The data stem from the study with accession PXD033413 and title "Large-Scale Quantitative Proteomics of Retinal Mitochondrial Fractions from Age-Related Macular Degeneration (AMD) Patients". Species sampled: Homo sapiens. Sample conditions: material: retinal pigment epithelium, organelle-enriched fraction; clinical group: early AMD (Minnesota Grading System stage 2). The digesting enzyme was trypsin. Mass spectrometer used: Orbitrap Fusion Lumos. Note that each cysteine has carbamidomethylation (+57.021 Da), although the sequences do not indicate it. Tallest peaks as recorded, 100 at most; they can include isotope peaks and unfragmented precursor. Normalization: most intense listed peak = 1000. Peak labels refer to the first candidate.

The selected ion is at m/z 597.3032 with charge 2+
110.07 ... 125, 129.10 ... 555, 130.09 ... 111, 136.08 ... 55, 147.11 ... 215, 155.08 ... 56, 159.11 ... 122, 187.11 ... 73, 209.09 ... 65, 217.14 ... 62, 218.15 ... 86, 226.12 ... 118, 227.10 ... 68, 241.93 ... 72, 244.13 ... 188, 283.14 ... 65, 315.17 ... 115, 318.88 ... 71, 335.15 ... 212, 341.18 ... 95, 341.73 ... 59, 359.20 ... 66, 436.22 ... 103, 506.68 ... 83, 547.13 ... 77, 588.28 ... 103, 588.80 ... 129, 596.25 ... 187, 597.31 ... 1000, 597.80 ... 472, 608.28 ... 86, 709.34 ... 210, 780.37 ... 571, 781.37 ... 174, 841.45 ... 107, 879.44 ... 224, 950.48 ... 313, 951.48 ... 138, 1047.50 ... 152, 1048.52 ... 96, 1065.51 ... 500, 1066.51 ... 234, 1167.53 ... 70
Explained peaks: [(147.11, "y1 +K"), (218.15, "y2 +A"), (436.22, "y4 +SM"), (709.34, "y6 +LC"), (780.37, "y7 +A"), (879.44, "y8 +V"), (950.48, "y9 +A"), (1065.51, "y10 +D"), (244.13, "b2 +KD"), (315.17, "b3 +A"), (1047.50, "b10"), (129.10, "y1-H2O"), (130.09, "y1-NH3"), (226.12, "b2-H2O"), (227.10, "b2-NH3"), (588.80, "precursor-NH3(2+)"), (781.37, "y7+i"), (951.48, "y9+i"), (1066.51, "y10+i")]
Putative peptide: KDAVALCSMAK
Chance of being right: 99%
Elemental formula: C49H88N14O16S2; Intensity explained: 55%; Source protein: Isobutyryl-CoA dehydrogenase, mitochondrial (ACAD8, Q9UKU7)